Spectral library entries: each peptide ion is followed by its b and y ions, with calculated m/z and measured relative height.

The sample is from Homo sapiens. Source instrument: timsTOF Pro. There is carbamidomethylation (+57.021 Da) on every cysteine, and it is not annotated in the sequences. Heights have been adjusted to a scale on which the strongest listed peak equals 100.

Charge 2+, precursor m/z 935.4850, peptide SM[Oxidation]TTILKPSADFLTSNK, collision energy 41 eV
336.12	100	b3+
348.19	44	y3+
437.17	27	b4+
449.24	45	y4+
550.25	45	b5+
562.32	44	y5+
663.34	30	b6+
824.41	61	y7+
888.49	43	b8+
895.45	42	y8+
982.48	64	y9+
1079.54	80	y10+
1161.58	67	b11+
1207.63	49	y11+
1308.65	51	b12+
1421.73	66	b13+

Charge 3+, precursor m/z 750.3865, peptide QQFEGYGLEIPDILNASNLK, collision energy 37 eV
404.19	41	b3+
461.27	89	y4+
532.31	90	y5+
533.24	95	b4+
542.80	33	y10++
590.26	85	b5+
646.35	33	y6+
753.32	79	b6+
759.44	40	y7+
810.34	58	b7+
872.52	81	y8+
923.43	15	b8+
987.55	58	y9+
1052.47	100	b9+
1084.60	92	y10+

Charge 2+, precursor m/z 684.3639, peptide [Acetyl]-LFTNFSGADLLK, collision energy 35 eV
260.20	42	y2+
303.17	38	b2+
373.28	46	y3+
404.22	35	b3+
488.31	30	y4+
518.26	69	b4+
559.34	6	y5+
616.37	52	y6+
665.33	25	b5+
703.40	71	y7+
850.47	44	y8+
880.42	24	b8+
964.51	30	y9+
1065.56	100	y10+
1212.63	31	y11+

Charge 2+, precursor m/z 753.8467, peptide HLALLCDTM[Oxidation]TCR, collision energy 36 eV
251.15	80	b2+
322.19	100	b3+
335.15	74	y2+
435.27	24	b4+
548.36	19	b5+
684.28	22	y5+
708.39	17	b6+
799.31	19	y6+
823.41	20	b7+
959.34	8	y7+
1072.42	21	y8+
1185.51	34	y9+
1256.54	72	y10+
1369.63	10	y11+

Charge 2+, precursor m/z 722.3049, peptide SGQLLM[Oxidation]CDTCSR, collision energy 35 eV
273.12	100	b3+
386.20	96	b4+
422.18	52	y3+
499.29	59	b5+
523.23	67	y4+
638.26	21	y5+
646.32	40	b6+
798.29	47	y6+
945.32	68	y7+
1022.43	35	b9+
1058.41	21	y8+
1171.49	37	y9+

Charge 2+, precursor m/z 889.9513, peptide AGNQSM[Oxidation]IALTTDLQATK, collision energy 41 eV
319.20	25	y3+
371.17	100	b4+
447.26	95	y4+
458.20	82	b5+
560.34	53	y5+
605.23	93	b6+
675.37	51	y6+
718.32	72	b7+
776.41	63	y7+
789.36	40	b8+
877.46	77	y8+
902.44	33	b9+
990.55	14	y9+
1061.58	28	y10+
1104.54	33	b11+
1174.67	13	y11+
1321.70	16	y12+
1408.74	40	y13+

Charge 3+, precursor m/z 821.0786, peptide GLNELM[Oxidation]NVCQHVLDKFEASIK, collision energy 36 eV
260.20	45	y2+
285.16	44	b3+
347.23	21	y3+
414.20	8	b4+
418.27	40	y4+
674.32	64	b6+
694.38	41	y6+
820.38	42	b14++
837.44	58	y14++
894.46	44	y15++
967.98	31	y16++
1024.52	19	y17++
1089.04	100	y18++
1146.06	58	y19++

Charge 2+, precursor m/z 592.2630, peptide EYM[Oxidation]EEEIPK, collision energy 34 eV
244.17	100	y2+
293.11	64	b2+
357.25	69	y3+
486.29	37	y4+
569.19	38	b4+
615.33	44	y5+
698.23	20	b5+
744.38	66	y6+
827.28	62	b6+
891.41	42	y7+